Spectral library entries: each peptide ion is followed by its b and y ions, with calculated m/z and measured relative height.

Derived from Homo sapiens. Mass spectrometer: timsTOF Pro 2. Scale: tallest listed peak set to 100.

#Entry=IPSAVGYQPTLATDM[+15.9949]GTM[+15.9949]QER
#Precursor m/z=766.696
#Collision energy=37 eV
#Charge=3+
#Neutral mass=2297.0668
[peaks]
1) 211.144, 30 [b2]
2) 304.162, 29 [y2]
3) 369.213, 39 [b4]
4) 432.220, 47 [y3]
5) 468.282, 63 [b5]
6) 500.197, 71 [y8++]
7) 525.303, 3 [b6]
8) 550.721, 47 [y9++]
9) 579.255, 39 [y4]
10) 586.240, 74 [y10++]
11) 642.782, 53 [y11++]
12) 680.303, 28 [y5]
13) 688.366, 100 [b7]
14) 737.325, 95 [y6]
15) 741.832, 24 [y13++]
16) 805.861, 45 [y14++]
17) 816.425, 68 [b8]
18) 884.360, 44 [y7]
19) 965.438, 24 [y17++]
20) 999.387, 29 [y8]
21) 1014.525, 25 [b10]
22) 1044.472, 33 [y19++]
23) 1100.435, 50 [y9]
24) 1127.609, 19 [b11]
25) 1171.472, 34 [y10]
26) 1198.647, 23 [b12]
27) 1284.556, 25 [y11]
28) 1385.604, 17 [y12]
END

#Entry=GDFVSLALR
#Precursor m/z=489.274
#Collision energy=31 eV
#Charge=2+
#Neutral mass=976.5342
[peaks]
1) 359.240, 46 [y3]
2) 506.225, 61 [b5]
3) 559.356, 100 [y5]
4) 658.425, 54 [y6]
5) 805.493, 11 [y7]
END

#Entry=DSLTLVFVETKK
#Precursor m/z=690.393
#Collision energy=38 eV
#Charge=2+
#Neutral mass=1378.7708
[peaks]
1) 275.208, 65 [y2]
2) 316.150, 52 [b3]
3) 376.255, 81 [y3]
4) 417.198, 77 [b4]
5) 505.298, 81 [y4]
6) 604.366, 32 [y5]
7) 629.350, 32 [b6]
8) 751.435, 98 [y6]
9) 850.503, 100 [y7]
10) 963.587, 84 [y8]
11) 1064.635, 50 [y9]
12) 1233.672, 30 [b11]
END